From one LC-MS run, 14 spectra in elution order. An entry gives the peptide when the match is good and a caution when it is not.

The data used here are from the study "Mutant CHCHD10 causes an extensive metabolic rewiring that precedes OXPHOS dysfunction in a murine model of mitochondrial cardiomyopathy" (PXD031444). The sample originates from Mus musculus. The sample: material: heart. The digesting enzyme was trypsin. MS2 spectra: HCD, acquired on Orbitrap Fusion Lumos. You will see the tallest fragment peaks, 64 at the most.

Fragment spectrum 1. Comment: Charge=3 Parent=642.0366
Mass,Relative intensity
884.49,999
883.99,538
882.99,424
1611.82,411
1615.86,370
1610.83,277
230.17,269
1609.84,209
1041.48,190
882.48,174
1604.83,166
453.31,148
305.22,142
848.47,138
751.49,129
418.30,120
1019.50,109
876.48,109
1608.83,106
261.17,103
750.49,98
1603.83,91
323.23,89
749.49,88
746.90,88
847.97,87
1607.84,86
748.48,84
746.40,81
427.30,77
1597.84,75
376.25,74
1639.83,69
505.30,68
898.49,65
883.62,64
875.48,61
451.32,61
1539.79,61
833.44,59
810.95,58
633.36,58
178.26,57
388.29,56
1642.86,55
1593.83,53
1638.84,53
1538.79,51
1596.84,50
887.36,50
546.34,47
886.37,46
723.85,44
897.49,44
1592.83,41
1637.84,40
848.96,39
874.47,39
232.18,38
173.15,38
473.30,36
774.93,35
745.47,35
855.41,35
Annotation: y1 +K[TMTpro] = 451.32, y2 +K[TMTpro] = 883.62, y4²⁺ +AD[Cation:Na] = 546.34, y8²⁺ = 774.93, b1 +[TMTpro]-A = 376.25, b2 +E = 505.30, b3 +Q = 633.36, b5 +AE = 833.44, b7 +AD[Cation:Na] = 1041.48, whole tag = 305.22
Best hit: [TMTpro]-AEQAEADK[TMTpro]K[TMTpro] with a sodium ion in place of a proton (+21.982 Da) (unlocalised) - 40%

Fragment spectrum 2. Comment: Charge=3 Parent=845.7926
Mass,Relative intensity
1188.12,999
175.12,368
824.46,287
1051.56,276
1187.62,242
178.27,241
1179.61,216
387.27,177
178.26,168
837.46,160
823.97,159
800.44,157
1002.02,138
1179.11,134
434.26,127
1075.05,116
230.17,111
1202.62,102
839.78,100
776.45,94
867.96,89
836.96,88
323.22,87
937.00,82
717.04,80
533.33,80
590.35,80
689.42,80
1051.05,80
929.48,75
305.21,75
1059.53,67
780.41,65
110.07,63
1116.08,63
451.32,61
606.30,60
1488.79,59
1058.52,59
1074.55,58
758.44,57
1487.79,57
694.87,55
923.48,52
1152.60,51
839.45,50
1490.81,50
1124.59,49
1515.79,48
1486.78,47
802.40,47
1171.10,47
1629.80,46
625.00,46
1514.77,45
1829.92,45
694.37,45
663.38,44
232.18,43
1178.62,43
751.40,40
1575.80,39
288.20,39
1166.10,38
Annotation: y1 +R = 175.12, y2 +L = 288.20, y3 +V = 387.27, y5 +FE = 663.38, y6 +H = 800.44, y7 +E = 929.48, y8 +E = 1058.52, y16²⁺ = 923.48, y19²⁺ +VGV = 1051.05, b1 +[TMTpro]-E = 434.26, b2 +V = 533.33, b3 +G = 590.35, b4 +V = 689.42, b5 +S = 776.45, b14²⁺ = 867.96, b17²⁺ +HFE = 1074.55, b5-H2O = 758.44, precursor-H2O³⁺ = 839.45, precursor-NH3³⁺ = 839.78, H immonium = 110.07, whole tag = 305.21, y19²⁺ M+1 = 1051.56, y8 M+1 = 1059.53, b17²⁺ M+1 = 1075.05
Best hit: [TMTpro]-EVGVSISGSTVREEHFEVLR picked at isotope +1 - 99%
Elemental formula: C104[13C]7H181N29[15N]2O36; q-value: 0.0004; Residues whose order the peaks leave open: I6-R12, F16-E17

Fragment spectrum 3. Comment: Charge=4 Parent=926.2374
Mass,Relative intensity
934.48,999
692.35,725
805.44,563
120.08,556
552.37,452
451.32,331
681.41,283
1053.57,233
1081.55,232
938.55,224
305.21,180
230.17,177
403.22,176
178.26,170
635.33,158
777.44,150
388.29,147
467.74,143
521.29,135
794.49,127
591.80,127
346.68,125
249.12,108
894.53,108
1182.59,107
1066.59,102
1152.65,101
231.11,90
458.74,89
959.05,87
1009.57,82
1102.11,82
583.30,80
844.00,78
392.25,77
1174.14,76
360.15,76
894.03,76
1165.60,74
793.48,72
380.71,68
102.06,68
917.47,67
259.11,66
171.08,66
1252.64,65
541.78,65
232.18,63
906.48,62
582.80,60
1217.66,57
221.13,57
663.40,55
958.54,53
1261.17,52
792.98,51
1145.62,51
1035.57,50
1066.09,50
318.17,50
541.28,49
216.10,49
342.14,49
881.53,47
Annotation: y1 +K[TMTpro] = 451.32, y2 +T = 552.37, y3 +E = 681.41, y4 +L = 794.49, y5 +S = 881.53, y6 +G = 938.55, y7 +N[Deamidated] = 1053.57, y8 +V = 1152.65, y9²⁺ +K[TMTpro] = 792.98, y11²⁺ +TT = 894.03, y12²⁺ +E = 958.54, y14²⁺ +NT = 1066.09, b1 +[TMTpro]-S = 392.25, b2 +E = 521.29, b3 +N = 635.33, b4 +G = 692.35, b5 +L = 805.44, b6 +E = 934.48, b7 +F = 1081.55, b8 +T = 1182.59, y3-H2O = 663.40, y7-H2O = 1035.57, a5 = 777.44, a6 = 906.48, internal NT = 216.10, internal FT-CO = 221.13, internal FT-H2O = 231.11, internal FT = 249.12, E immonium = 102.06, F immonium = 120.08, whole tag = 305.21, y9²⁺ M+1 = 793.48, y11²⁺ M+1 = 894.53, y12²⁺ M+1 = 959.05, y14²⁺ M+1 = 1066.59
Best hit: [TMTpro]-SENGLEFTSSGSANTETTK[TMTpro]VN[Deamidated]GSLETK[TMTpro] - 99%
Elemental formula: C138[13C]21H260N34[15N]6O59; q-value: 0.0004; Residues whose order the peaks leave open: S9-A13, N14-T15

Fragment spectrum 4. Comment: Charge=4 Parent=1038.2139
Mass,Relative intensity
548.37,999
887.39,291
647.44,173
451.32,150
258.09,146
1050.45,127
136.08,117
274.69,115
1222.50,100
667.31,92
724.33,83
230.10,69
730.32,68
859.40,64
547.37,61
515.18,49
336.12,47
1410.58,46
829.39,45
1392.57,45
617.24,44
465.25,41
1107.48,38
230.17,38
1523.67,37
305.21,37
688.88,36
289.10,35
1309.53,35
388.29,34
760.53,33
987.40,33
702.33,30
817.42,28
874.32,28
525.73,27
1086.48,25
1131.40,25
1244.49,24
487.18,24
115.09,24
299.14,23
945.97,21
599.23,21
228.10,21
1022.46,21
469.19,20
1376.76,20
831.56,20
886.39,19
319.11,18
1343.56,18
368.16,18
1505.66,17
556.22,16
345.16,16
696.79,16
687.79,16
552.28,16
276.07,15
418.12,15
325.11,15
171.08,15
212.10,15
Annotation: y1 +K[TMTpro] = 451.32, y2 +P = 548.37, y2²⁺ = 274.69, y3 +V = 647.44, y4 +I = 760.53, y5 +A = 831.56, y11 = 1376.76, y11²⁺ = 688.88, y13²⁺ +PC[Carbamidomethyl] = 817.42, y15²⁺ +PC[Carbamidomethyl] = 945.97, b1 +[TMTpro]-C[Carbamidomethyl] = 465.25, b2 +S = 552.28, b3 +D = 667.31, b4 +G = 724.33, b5 +Y = 887.39, b6 +Y = 1050.45, b7 +G = 1107.48, b8 +D = 1222.50, b9 +S = 1309.53, b10 +T = 1410.58, b11 +L = 1523.67, b10-H2O = 1392.57, b11-H2O = 1505.66, a5 = 859.40, a6 = 1022.46, internal PGG = 212.10, internal PC[Carbamidomethyl]-CO = 230.10, internal PC[Carbamidomethyl] = 258.09, internal DC[Carbamidomethyl] = 276.07, internal C[Carbamidomethyl]Q = 289.10, internal PGGS = 299.14, internal SC[Carbamidomethyl]A = 319.11, internal DGY = 336.12, internal C[Carbamidomethyl]AI = 345.16, internal C[Carbamidomethyl]PC[Carbamidomethyl] = 418.12, internal PC[Carbamidomethyl]PGG = 469.19, internal PC[Carbamidomethyl]PC[Carbamidomethyl] = 515.18, internal PC[Carbamidomethyl]PGGS = 556.22, Y immonium = 136.08, whole tag = 305.21
Best hit: [TMTpro]-C[Carbamidomethyl]SDGYYGDSTLGTSSDC[Carbamidomethyl]QPC[Carbamidomethyl]PC[Carbamidomethyl]PGGSSC[Carbamidomethyl]AIVPK[TMTpro] picked at isotope +1 - 95%
Elemental formula: C158[13C]14H268N42[15N]4O62S5; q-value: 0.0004; Residues whose order the peaks leave open: G12-Q18, P19-C20, P21-C22, P23-C28

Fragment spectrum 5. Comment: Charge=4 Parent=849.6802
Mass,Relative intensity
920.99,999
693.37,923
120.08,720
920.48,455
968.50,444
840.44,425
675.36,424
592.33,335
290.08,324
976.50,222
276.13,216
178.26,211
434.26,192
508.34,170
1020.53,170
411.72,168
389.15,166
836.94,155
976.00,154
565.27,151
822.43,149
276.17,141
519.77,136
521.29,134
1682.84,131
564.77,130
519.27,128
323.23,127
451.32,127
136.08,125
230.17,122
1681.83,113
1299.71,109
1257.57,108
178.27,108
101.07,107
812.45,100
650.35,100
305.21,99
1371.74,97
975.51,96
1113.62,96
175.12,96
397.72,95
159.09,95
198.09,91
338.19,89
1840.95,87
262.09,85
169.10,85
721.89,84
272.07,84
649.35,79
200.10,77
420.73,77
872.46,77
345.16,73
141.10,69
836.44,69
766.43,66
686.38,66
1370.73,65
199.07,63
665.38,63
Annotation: y1 +R = 175.12, y2 +T = 276.17, y6 = 1113.62, y7 +W = 1299.71, y7²⁺ = 650.35, y8 +A = 1370.73, y11²⁺ +TEA = 836.44, y13²⁺ +PA = 920.48, b1 +[TMTpro]-E = 434.26, b2 +S = 521.29, b3 +A = 592.33, b4 +T = 693.37, b5 +F = 840.44, b6 +Q = 968.50, b8 +C[Carbamidomethyl]E = 1257.57, y14-H2O²⁺ = 975.51, y14-NH3²⁺ = 976.00, b4-H2O = 675.36, b5-H2O = 822.43, a4 = 665.38, a5 = 812.45, internal PA-CO = 141.10, internal PA = 169.10, internal AQ = 200.10, internal C[Carbamidomethyl]E-CO = 262.09, internal C[Carbamidomethyl]E-H2O = 272.07, internal FQ = 276.13, internal C[Carbamidomethyl]E = 290.08, internal C[Carbamidomethyl]EV = 389.15, Q immonium = 101.07, F immonium = 120.08, W immonium = 159.09, whole tag = 305.21, y11²⁺ M+1 = 836.94, y13²⁺ M+1 = 920.99, y14-NH3²⁺ M+1 = 976.50, y8 M+1 = 1371.74
Best hit: [TMTpro]-ESATFQC[Carbamidomethyl]EVAQPATEAAWFK[TMTpro]EETR picked at isotope +1 - 95%
Elemental formula: C137[13C]14H230N34[15N]4O48S; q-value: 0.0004; Residues whose order the peaks leave open: C7-E8, V9-Q11, P12-A13, T14-A16, F19-E22

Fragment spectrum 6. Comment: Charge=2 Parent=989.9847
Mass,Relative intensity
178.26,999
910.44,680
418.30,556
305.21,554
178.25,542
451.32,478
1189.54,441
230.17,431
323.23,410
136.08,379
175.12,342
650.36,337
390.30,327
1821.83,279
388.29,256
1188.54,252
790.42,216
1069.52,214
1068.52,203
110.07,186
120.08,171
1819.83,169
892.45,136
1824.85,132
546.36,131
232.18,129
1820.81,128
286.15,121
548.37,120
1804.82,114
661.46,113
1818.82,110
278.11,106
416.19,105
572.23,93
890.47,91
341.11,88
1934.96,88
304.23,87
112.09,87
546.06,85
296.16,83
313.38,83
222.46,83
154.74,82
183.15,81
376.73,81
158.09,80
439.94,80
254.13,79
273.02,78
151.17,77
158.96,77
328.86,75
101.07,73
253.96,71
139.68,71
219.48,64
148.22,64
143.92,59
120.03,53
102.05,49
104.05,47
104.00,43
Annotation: y1 +R = 175.12, y5 = 650.36, y7 +ME = 910.44, y9 +YD = 1188.54, b1 +[TMTpro]-L = 418.30, b2 +Q = 546.36, b4 +ED = 790.42, b6 +YD = 1068.52, y1-NH3 = 158.09, y2-NH3 = 286.15, a1 = 390.30, Q immonium = 101.07, E immonium = 102.05, M immonium = 104.05, R-NH3 immonium = 112.09, F immonium = 120.08, Y immonium = 136.08, whole tag = 305.21, b6 M+1 = 1069.52, y9 M+1 = 1189.54
Best hit: [TMTpro]-LQEDYDMESLFQR picked at isotope +1 - 99%
Elemental formula: C80[13C]7H133N19[15N]2O29S; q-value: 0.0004; Residues whose order the peaks leave open: E3-D4, Y5-D6, M7-E8, S9-Q12

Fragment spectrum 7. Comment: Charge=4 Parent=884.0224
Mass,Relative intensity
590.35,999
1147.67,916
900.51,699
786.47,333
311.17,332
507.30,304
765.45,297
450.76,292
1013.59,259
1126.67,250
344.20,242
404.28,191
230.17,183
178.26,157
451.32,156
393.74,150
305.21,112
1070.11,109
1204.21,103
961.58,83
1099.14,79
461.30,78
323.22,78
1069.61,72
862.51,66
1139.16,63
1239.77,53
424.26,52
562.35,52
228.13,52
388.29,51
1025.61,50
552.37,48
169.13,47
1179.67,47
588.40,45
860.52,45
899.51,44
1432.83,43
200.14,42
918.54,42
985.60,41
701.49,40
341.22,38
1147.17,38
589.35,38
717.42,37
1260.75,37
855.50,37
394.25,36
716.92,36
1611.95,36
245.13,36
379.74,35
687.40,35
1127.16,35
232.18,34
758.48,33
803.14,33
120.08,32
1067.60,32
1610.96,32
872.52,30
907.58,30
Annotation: y1 +K[TMTpro] = 451.32, y2 +T = 552.37, y4 +TW[Oxidation] = 855.50, y7 +PQV = 1179.67, y9 +PR = 1432.83, y9²⁺ = 716.92, y11²⁺ +GK[TMTpro] = 961.58, y12²⁺ +Q = 1025.61, y13²⁺ +F = 1099.14, y14²⁺ +P = 1147.67, y14³⁺ = 765.45, y15²⁺ +I = 1204.21, y15³⁺ = 803.14, y16²⁺ +L = 1260.75, b1 +[TMTpro]-V = 404.28, b2 +G = 461.30, b3 +E = 590.35, b4 +P = 687.40, b5 +V = 786.47, b6 +N = 900.51, b7 +L = 1013.59, b8 +L = 1126.67, b9 +I = 1239.77, b12 +PFQ = 1611.95, b18³⁺ = 860.52, y14-NH3²⁺ = 1139.16, a3 = 562.35, a5 = 758.48, a6 = 872.52, a7 = 985.60, internal NL-CO = 200.14, internal NL = 228.13, internal PF = 245.13, internal PVN = 311.17, internal NLL = 341.22, internal PVNL = 424.26, internal PFQGK[TMTpro] = 862.51, F immonium = 120.08, whole tag = 305.21, y9²⁺ M+1 = 717.42
Best hit: [TMTpro]-VGEPVNLLIPFQGK[TMTpro]PRPQVTW[Oxidation]TK[TMTpro] - 40%

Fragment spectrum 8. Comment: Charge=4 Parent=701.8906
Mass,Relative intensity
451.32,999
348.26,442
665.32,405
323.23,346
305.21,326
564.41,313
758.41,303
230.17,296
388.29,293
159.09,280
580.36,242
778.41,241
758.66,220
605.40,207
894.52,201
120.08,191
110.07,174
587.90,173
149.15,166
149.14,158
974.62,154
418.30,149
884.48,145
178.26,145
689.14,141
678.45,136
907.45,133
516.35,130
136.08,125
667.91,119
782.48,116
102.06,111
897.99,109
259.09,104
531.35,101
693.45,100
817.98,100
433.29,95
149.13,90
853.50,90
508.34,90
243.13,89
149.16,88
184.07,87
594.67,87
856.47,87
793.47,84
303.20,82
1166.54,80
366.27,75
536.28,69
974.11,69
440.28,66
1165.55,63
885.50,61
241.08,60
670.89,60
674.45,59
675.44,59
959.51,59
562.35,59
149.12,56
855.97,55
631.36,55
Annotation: y1 +K[TMTpro] = 451.32, y2 +L = 564.41, y3 +N = 678.45, y4 +N[Deamidated] = 793.47, y5 +T = 894.52, b2 +[TMTpro]-C[Carbamidomethyl]A = 536.28, b3 +E = 665.32, b4 +L = 778.41, b5 +E = 907.45, b7 +EE = 1165.55, b9²⁺ +LK[TMTpro] = 855.97, internal ELK[TMTpro] = 675.44, E immonium = 102.06, whole tag = 305.21, b9²⁺ M+1 = 856.47, b7 M+1 = 1166.54
Best hit: [TMTpro]-C[Carbamidomethyl]AELEEELK[TMTpro]TVTN[Deamidated]NLK[TMTpro] - 85%
Elemental formula: C103[13C]21H209N23[15N]6O40S; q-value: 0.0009; Residues whose order the peaks leave open: C1-A2, L8-K9, T10-V11

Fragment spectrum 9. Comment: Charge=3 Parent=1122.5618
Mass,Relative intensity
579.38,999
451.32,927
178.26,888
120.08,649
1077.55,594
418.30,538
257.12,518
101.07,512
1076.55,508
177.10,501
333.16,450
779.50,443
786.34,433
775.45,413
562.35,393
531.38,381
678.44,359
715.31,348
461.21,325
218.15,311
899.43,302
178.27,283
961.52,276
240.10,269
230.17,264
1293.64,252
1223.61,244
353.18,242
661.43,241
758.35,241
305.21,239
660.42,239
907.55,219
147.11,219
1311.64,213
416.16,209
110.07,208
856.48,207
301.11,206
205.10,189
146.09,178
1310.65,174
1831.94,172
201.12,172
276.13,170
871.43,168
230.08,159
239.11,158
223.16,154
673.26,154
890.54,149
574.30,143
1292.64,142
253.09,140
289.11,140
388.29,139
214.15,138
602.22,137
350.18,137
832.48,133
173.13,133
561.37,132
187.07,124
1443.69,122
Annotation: y1 +K[TMTpro] = 451.32, y2 +Q = 579.38, y3 +V = 678.44, y4 +T = 779.50, y5 +Q = 907.55, b1 +[TMTpro]-L = 418.30, b2 +L = 531.38, b3 +E = 660.42, b4 +D = 775.45, b5 +G = 832.48, b6 +E = 961.52, b7 +D = 1076.55, b8 +F = 1223.61, b9 +S = 1310.65, y2-H2O = 561.37, y2-NH3 = 562.35, y3-NH3 = 661.43, b9-H2O = 1292.64, internal SSN = 289.11, internal NDA = 301.11, Q immonium = 101.07, F immonium = 120.08, whole tag = 305.21, b7 M+1 = 1077.55, b9-H2O M+1 = 1293.64, b9 M+1 = 1311.64
Best hit: [TMTpro]-LLEDGEDFSLNDALDSSNSMQTVQK[TMTpro] picked at isotope +1 - 45%; [TMTpro]-LLEDGEDFSLN[Deamidated]DALDSSNSMQTVQK[TMTpro] - 35%; [TMTpro]-LLEDGEDFSLNDALDSSN[Deamidated]SMQTVQK[TMTpro] - 20%
A deamidated peptide is hard to tell from a heavier isotope of the unmodified one.

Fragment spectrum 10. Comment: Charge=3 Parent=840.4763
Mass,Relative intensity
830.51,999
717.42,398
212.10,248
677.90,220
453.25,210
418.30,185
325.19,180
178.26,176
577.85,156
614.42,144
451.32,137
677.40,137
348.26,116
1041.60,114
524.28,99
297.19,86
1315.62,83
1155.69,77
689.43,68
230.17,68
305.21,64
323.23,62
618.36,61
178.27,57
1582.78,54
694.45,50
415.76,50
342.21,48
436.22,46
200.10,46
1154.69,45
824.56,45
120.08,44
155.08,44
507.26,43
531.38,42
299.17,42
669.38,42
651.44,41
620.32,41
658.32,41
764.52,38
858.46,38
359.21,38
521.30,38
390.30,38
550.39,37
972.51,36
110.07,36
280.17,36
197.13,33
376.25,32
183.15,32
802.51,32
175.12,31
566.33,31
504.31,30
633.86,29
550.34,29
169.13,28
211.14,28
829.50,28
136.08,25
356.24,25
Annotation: y1 +R = 175.12, y4 +YIV = 550.34, y7 +HGN = 858.46, y8 +N = 972.51, y11 +PMN[Deamidated] = 1315.62, y11²⁺ = 658.32, y14 +PGL = 1582.78, b1 +[TMTpro]-I = 418.30, b3 +PV = 614.42, b5 +PI = 824.56, a1 = 390.30, H immonium = 110.07, Y immonium = 136.08, whole tag = 305.21
Best hit: [TMTpro]-IPVPILPGLPMN[Deamidated]NHGNYIVR - 75%; [TMTpro]-IPVPILPGLPMNN[Deamidated]HGNYIVR - 5%
The fragments leave the site open.

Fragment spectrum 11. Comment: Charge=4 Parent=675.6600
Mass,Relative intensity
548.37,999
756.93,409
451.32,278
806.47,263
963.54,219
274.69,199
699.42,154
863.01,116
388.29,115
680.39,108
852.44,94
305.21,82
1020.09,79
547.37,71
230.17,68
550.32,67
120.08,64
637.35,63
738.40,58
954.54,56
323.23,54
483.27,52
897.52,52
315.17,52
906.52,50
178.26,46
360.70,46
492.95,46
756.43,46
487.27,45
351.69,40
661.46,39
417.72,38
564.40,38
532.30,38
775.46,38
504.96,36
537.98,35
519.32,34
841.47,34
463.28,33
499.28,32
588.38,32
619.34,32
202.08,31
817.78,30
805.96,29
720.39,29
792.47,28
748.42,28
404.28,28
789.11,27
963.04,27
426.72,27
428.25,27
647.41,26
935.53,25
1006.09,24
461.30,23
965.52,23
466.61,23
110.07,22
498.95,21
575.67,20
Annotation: y1 +K[TMTpro] = 451.32, y2 +P = 548.37, y2²⁺ = 274.69, y3 +I = 661.46, b2 +[TMTpro]-SA = 463.28, b3 +S = 550.32, b4 +S = 637.35, b5 +T = 738.40, b6 +N = 852.44, b7 +L = 965.52, b8²⁺ +K[TMTpro] = 699.42, b9²⁺ +D = 756.93, b10²⁺ +V = 806.47, b11²⁺ +L = 863.01, b12²⁺ +S = 906.52, b13²⁺ +N = 963.54, b14²⁺ +L = 1020.09, b3-H2O = 532.30, b4-H2O = 619.34, b5-H2O = 720.39, b9-NH3²⁺ = 748.42, b12-H2O²⁺ = 897.52, b13-H2O²⁺ = 954.54, internal SN = 202.08, internal LSN = 315.17, internal LSNL = 428.25, internal K[TMTpro]DV = 647.41, internal NLK[TMTpro]D = 775.46, whole tag = 305.21
Best hit: [TMTpro]-SASSTNLK[TMTpro]DVLSNLIPK[TMTpro] - 99%
Elemental formula: C101[13C]21H210N24[15N]6O36; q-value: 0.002; Residues whose order the peaks leave open: S1-A2

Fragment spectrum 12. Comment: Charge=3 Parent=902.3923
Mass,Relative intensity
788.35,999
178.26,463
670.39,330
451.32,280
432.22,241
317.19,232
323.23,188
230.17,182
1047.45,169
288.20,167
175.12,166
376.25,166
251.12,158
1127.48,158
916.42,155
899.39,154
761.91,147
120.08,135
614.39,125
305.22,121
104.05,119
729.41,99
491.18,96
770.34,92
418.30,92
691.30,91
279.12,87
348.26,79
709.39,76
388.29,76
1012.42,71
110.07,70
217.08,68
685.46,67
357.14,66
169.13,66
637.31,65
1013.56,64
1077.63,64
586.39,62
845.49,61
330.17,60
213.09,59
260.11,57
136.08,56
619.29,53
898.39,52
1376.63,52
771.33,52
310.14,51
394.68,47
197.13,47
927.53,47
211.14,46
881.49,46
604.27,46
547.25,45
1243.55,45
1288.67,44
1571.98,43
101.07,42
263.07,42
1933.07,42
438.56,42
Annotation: y1 +R = 175.12, y3 +AA = 317.19, y4 +D = 432.22, y5 +D = 547.25, y6 +G = 604.27, y7 +S = 691.30, y8 +P = 788.35, y8²⁺ = 394.68, y9 +Q = 916.42, y10 +M = 1047.45, b2 +MF = 279.12, b6 = 637.31, b10 = 1127.48, y8-H2O = 770.34, y8-NH3 = 771.33, y9-NH3 = 899.39, b6-H2O = 619.29, a2 = 251.12, internal SE = 217.08, internal MQ = 260.11, internal M[Oxidation]D = 263.07, internal SEL = 330.17, internal PSGD = 357.14, internal DLM[Oxidation]D = 491.18, Q immonium = 101.07, M immonium = 104.05, F immonium = 120.08
Best hit: MFTSGIDLM[Oxidation]DMASELMQPSGDDAAR - 90%; MFTSGIDLMDM[Oxidation]ASELMQPSGDDAAR - 10%
The fragments leave the site open.
Elemental formula: C110H177N29O42S4; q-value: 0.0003; Residues whose order the peaks leave open: M1-F2, T3-I6, D7-D10, M11-L15

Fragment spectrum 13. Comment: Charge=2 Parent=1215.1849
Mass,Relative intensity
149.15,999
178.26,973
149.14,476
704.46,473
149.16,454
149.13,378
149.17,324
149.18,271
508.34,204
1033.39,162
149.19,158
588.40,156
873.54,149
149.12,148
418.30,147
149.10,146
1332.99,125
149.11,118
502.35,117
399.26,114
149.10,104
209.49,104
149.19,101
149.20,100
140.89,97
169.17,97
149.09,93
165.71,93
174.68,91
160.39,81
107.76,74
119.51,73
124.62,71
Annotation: y2 +GK[TMTpro] = 508.34, y4 +PV = 704.46, b1 +[TMTpro]-I = 418.30, b3 +LG = 588.40, b6 +LGD = 873.54
Best hit: [TMTpro]-ILGLGDLGC[Carbamidomethyl]YGMGIPVGK[TMTpro] picked at isotope +1 - 90%
Elemental formula: C97[13C]14H184N22[15N]4O29S2; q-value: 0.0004; Residues whose order the peaks leave open: L2-G3, L4-D6, L7-I14, P15-V16, G17-K18

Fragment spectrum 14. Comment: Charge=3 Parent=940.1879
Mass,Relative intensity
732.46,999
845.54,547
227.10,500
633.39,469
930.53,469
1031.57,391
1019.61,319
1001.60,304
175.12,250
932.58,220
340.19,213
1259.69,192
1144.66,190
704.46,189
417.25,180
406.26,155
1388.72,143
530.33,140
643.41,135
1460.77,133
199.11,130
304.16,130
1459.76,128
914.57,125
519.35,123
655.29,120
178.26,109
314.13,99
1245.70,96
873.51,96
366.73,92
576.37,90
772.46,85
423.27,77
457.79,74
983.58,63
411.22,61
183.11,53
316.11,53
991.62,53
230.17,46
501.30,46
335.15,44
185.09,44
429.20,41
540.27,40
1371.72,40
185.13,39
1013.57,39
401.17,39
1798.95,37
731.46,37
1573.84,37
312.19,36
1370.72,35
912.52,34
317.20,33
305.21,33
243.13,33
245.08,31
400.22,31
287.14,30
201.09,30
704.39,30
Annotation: y1 +R = 175.12, y2 +E = 304.16, y3 +L = 417.25, y4 +L = 530.33, y5 +I = 643.41, y6 +E = 772.46, y7 +T = 873.51, y8 +G = 930.53, y9 +T = 1031.57, y10 +L = 1144.66, y11 +D = 1259.69, y12 +E = 1388.72, y13 +A = 1459.76, y16 +PEL = 1798.95, b1 +[TMTpro]-T = 406.26, b2 +I = 519.35, b3 +G = 576.37, b4 +G = 633.39, b5 +V = 732.46, b6 +I = 845.54, b7 +S = 932.58, b8 +S = 1019.61, b10 +PE = 1245.70, y2-NH3 = 287.14, y3-NH3 = 400.22, y8-H2O = 912.52, y9-H2O = 1013.57, y12-H2O = 1370.72, b7-H2O = 914.57, b8-H2O = 1001.60, a5 = 704.46, a8 = 991.62, internal SP = 185.09, internal LA = 185.13, internal PE-CO = 199.11, internal AE = 201.09, internal PE = 227.10, internal EL = 243.13, internal ED = 245.08, internal SPE = 314.13, internal AED = 316.11, internal PEL = 340.19, internal SSPE = 401.17, internal PELA = 411.22, internal LAED = 429.20, internal PELAE = 540.27, internal PELAED = 655.29, whole tag = 305.21, y12-H2O M+1 = 1371.72, y13 M+1 = 1460.77
Best hit: [TMTpro]-TIGGVISSPELAEDLTGTEILLER picked at isotope +1 - 99%
Elemental formula: C117[13C]7H210N28[15N]2O43; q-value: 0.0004; Residues whose order the peaks leave open: P9-E10